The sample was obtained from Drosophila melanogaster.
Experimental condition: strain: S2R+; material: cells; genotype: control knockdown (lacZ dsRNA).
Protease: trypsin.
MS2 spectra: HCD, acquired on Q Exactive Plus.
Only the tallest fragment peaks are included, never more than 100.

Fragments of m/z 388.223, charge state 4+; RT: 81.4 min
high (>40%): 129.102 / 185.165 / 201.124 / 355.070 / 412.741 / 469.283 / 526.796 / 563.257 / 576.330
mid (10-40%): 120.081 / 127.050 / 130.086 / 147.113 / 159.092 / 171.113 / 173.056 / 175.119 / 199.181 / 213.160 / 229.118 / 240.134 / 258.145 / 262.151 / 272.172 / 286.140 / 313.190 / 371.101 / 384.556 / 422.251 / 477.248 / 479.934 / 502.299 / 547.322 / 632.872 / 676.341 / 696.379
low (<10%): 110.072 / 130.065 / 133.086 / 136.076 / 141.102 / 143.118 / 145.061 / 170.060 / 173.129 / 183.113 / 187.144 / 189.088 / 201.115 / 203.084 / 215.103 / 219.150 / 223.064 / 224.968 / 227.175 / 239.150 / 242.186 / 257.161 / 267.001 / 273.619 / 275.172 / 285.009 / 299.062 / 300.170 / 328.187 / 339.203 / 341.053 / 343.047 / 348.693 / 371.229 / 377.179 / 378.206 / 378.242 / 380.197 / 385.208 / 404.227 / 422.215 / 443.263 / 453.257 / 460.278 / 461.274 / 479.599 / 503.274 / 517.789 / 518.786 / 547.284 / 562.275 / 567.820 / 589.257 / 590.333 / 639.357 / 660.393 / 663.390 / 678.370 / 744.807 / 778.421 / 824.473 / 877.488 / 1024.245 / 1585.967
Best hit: IGDIVDIKGHGAVQK, high
Modifications: none
Chemical formula: C68H116N20O21
Calculated monoisotopic mass: 1548.8624 Da
Explained intensity: 47%
Bond coverage: 12 of 14
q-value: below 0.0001
Protein: Large ribosomal subunit protein eL21 (RpL21, Q9V9M7)
Protein positions: 36-50
Organism: Drosophila melanogaster
Precursor neutral mass: 1548.863 Da
Fragment ions: y1+ (147.113), y2+ (275.172), y5+ (502.299), y6+ (639.357), y7+ (696.379), y7++ (348.693), y8+ (824.473), y8++ (412.741), y9++ (469.283), y9+++ (313.190), y10++ (526.796), y11++ (576.330), y11+++ (384.556), y12++ (632.872), y12+++ (422.251), y14+++ (479.599), b2+ (171.113), b3+ (286.140), y1-H2O+ (129.102), y1-NH3+ (130.086), y2-H2O+ (257.161), y8-NH3++ (404.227), y10-H2O++ (517.789), y11-NH3++ (567.820), a2+ (143.118), a3+ (258.145), int. DIV (328.187), int. GDIV (385.208), immonium H (110.072), y14+++ 13C (479.934)